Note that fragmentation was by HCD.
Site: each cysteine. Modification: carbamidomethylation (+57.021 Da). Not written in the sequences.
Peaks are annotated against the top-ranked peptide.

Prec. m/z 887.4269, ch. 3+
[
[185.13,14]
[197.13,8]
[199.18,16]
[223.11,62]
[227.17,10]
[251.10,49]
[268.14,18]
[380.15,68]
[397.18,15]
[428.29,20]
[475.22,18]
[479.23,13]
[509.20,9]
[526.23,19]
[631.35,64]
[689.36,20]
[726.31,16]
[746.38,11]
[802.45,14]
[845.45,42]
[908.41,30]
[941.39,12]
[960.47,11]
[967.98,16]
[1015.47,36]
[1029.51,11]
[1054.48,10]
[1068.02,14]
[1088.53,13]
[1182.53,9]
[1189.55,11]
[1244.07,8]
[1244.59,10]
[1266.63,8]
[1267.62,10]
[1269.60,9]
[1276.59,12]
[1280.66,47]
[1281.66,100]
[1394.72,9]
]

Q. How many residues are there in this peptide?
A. 23 amino acid residues.

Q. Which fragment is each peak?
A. 268.14 (b2), 397.18 (b3), 509.20 (b4-NH3), 526.23 (b4), 631.35 (y6), 726.31 (b6), 746.38 (y7), 845.45 (y8), 908.41 (b15++), 941.39 (b8), 960.47 (y9), 967.98 (y17++), 1015.47 (b17++), 1054.48 (b9), 1068.02 (y19++), 1088.53 (y10), 1182.53 (b10)

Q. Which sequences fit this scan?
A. [Gln->pyro-Glu]-QREEAENTLQSFRQDVDNASLAR
ID confidence: 0.99
Competing matches: none in contention

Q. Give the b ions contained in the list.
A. b2, b3, b4, b6, b8, b9, b10, b15 and b17.

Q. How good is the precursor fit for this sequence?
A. The calculated value is m/z 887.4268, and the resulting error is +0.1 ppm.

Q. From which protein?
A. Vimentin (VIM, P08670), residues 195 to 217.